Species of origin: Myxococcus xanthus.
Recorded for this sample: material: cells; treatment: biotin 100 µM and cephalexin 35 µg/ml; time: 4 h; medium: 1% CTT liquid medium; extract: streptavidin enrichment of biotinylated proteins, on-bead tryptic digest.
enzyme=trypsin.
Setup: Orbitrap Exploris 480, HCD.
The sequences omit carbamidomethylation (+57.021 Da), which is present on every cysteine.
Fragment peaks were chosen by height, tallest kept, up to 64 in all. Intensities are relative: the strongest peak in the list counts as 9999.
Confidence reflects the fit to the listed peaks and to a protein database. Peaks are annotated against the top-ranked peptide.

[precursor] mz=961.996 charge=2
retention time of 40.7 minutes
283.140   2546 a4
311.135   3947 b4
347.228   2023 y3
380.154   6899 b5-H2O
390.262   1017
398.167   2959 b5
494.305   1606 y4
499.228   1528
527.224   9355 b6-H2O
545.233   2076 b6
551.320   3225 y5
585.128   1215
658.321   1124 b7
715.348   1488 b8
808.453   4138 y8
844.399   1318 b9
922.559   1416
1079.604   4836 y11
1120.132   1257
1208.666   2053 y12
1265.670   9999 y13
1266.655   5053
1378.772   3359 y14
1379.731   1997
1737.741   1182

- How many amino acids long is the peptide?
  20 residues long.

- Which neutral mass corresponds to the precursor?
  The expression (m/z − 1.00728) × 2 evaluates to 1921.977 Da.

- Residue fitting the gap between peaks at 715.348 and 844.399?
  Spacing 129.051 -> glutamate (E), residue mass 129.043.

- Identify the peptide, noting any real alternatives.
  1. [Gln->pyro-Glu]-QGAASFLGEGTLGSLGFLSK (secure)

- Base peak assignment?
  The peak at m/z 1265.670 is y13: the last 13 residues (GEGTLGSLGFLSK), charge 1+.